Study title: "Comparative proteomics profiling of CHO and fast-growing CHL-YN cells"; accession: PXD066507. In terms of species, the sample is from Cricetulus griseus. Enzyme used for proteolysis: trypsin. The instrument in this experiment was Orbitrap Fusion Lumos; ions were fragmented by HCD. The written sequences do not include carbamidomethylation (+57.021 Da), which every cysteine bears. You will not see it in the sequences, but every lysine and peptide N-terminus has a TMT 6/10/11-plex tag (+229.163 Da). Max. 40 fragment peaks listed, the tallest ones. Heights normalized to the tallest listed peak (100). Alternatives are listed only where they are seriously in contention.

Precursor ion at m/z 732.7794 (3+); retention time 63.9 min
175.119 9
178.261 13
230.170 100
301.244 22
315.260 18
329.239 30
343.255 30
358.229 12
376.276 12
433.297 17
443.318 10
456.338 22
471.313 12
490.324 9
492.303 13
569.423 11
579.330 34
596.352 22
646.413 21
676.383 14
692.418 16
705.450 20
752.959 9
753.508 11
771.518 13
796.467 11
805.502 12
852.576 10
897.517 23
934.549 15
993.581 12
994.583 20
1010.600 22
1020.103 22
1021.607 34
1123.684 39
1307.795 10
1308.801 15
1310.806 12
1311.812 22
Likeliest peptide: VYSILGSTLKNEGK
ID confidence: high
Chemical formula: C91[13C]12H173N20[15N]3O28 | Bonds covered: 8 of 13 | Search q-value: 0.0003 | Residues the ladder does not order: G6-K10, N11-E12
Peak annotations:
376.276,y1+
433.297,y2+
676.383,y4+
752.959,y10++
934.549,y13++
329.239,b1+
492.303,b2+
579.330,b3+
692.418,b4+
805.502,b5+
301.244,a1+
230.170,cleaved tag